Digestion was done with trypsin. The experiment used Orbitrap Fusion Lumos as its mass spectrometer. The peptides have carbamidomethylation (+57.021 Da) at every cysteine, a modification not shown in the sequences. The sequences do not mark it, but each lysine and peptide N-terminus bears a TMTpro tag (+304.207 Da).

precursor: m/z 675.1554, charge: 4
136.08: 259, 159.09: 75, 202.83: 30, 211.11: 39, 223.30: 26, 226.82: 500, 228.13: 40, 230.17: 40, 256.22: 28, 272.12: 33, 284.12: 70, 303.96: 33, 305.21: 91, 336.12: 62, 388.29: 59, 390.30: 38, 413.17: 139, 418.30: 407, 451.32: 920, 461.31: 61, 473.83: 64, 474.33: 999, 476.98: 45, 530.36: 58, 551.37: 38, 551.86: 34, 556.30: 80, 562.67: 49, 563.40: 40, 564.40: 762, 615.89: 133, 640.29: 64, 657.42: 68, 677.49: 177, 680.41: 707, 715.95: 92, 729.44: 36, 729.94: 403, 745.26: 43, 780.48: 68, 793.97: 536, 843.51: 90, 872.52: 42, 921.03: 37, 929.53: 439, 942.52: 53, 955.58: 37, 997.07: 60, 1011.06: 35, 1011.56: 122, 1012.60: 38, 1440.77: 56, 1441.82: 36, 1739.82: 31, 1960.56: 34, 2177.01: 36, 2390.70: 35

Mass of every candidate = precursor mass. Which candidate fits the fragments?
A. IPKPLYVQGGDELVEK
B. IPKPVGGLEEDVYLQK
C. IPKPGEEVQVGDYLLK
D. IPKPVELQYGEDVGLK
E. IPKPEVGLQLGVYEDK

Option C. Matches (b and y ions) = 3 for A, 5 for B, 15 for C, 4 for D and 3 for E.

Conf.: very high
Identified fragments: 474.33: b3++; 451.32: y1; 564.40: y2; 680.41: b7++; 793.97: b9++; 929.53: b12++; 418.30: b1; 729.94: b8++; 136.08: imm Y; 677.49: y3; 413.17: internal PGEE; 615.89: b6++; 305.21: whole tag; 843.51: b10++; 284.12: internal PGE; 640.29: internal PGEEVQ; 336.12: internal GDY; 530.36: internal PK; 942.52: internal PKPGEE; 228.13: internal VQ; 390.30: a1; 1012.60: y6; 551.37: b5++; 955.58: y5; 921.03: b12-NH3++; 1011.06: b13++; 272.12: internal VGD